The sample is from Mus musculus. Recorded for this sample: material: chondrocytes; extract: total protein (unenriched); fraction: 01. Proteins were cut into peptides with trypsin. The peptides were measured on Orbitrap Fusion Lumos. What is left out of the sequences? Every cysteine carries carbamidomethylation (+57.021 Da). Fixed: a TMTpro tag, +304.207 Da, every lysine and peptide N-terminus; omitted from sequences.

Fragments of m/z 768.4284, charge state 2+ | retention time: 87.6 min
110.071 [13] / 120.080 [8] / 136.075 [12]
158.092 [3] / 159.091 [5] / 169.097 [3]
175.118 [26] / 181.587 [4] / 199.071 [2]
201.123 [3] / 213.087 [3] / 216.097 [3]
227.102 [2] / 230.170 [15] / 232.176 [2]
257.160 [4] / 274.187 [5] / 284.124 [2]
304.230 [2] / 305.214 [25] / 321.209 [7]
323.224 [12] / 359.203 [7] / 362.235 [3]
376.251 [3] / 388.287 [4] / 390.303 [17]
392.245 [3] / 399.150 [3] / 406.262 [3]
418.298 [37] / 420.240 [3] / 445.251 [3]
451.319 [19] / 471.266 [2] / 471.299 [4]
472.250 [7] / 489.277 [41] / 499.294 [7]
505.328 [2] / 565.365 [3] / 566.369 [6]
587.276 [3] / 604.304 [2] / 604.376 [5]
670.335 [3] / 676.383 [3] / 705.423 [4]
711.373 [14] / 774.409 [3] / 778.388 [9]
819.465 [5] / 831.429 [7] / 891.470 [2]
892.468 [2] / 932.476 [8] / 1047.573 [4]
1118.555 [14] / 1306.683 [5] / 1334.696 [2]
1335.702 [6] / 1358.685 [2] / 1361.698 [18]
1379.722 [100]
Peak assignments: 175.118 is y1 +R; 274.187 is y2 +V; 489.277 is y4 +NT; 604.304 is y5 +D; 774.409 is y7 +GL; 831.429 is y8 +G; 932.476 is y9 +T; 1118.555 is y10 +W; 418.298 is b1 +L; 604.376 is b2 +W; 705.423 is b3 +T; 819.465 is b5 +GG; 1047.573 is b7 +LD; 158.092 is y1-NH3; 257.160 is y2-NH3; 471.266 is y4-H2O; 472.250 is y4-NH3; 587.276 is y5-NH3; 390.303 is a1; 216.097 is int(TGG); 159.091 is immonium W; 305.214 is tag ion
Sequence: LWTGGLDNTVR
P(correct): 99%
Alternatives: none close
Calculated mass: 1534.8428 Da
Share of listed intensity explained: 41%
Cleavages seen: 9 of 10
Neutral mass: 1534.842 Da